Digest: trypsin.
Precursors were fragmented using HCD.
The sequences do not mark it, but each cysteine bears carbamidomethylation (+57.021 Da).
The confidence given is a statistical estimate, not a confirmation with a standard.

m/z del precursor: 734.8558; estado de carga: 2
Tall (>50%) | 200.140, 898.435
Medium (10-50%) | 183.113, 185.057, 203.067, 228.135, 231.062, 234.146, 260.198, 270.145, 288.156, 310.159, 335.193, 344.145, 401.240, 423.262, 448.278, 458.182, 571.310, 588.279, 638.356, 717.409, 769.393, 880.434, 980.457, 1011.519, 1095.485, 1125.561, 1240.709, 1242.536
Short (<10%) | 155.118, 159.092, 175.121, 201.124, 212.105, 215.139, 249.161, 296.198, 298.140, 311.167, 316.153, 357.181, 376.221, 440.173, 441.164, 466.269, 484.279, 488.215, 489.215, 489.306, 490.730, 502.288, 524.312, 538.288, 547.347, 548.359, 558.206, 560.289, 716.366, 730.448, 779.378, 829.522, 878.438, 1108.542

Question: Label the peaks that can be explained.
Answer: {"y2 +LK": 260.198, "y3 +Y": 423.262, "y4 +T": 524.312, "y5 +N": 638.356, "y6 +M": 769.393, "y7 +E": 898.435, "y8 +I": 1011.519, "y9 +N": 1125.561, "b2 +DD": 231.062, "b3 +L": 344.145, "y7-H2O": 880.434, "y9-NH3": 1108.542, "b4-H2O": 440.173, "b4-NH3": 441.164, "a2": 203.067, "a3": 316.153, "internal-NIEM": 488.215}

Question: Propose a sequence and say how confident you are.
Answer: DDLNIEMNTYLK [confident, 99%]